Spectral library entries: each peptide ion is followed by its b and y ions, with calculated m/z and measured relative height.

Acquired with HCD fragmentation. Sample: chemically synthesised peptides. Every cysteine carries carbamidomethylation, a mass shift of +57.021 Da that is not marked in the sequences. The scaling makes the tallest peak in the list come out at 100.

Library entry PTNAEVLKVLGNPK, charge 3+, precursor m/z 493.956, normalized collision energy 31
147.113 44 y1
199.108 13 b2
244.166 36 y2
313.151 4 b3
358.208 9 y3
378.242 11 y7²⁺
384.188 7 b4
415.230 24 y4
434.784 4 y8²⁺
476.777 9 b9²⁺
484.319 4 y9²⁺
513.230 13 b5
528.314 31 y5
584.358 9 y11²⁺
612.299 24 b6
627.382 40 y6
641.380 44 y12²⁺
691.904 100 y13²⁺
725.383 7 b7
755.477 22 y7
868.561 11 y8
967.630 7 y9

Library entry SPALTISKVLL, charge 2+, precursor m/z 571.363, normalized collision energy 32
132.102 12 y1
185.092 43 b2
245.186 24 y2
256.129 100 b3
344.254 1 y3
369.213 23 b4
399.740 7 b8²⁺
449.274 5 b9²⁺
470.261 13 b5
472.349 8 y4
505.816 4 b10²⁺
527.847 13 y10²⁺
559.381 23 y5
583.345 8 b6
670.377 6 b7
672.465 14 y6
773.513 31 y7
798.472 12 b8
886.597 10 y8
897.540 28 b9
957.634 9 y9
1010.624 5 b10

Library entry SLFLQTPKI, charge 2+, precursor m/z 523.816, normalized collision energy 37
132.102 61 y1
201.123 59 b2
260.197 28 y2
348.192 14 b3
357.250 100 y3
458.297 30 y4
586.356 16 y5
699.440 16 y6
846.508 45 y7

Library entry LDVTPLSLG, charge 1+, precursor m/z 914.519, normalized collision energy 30
189.123 3 y2
229.118 8 b2
276.155 12 y3
328.187 16 b3
429.234 23 b4
486.292 100 y5
526.287 16 b5
587.340 11 y6
639.371 11 b6
726.403 4 b7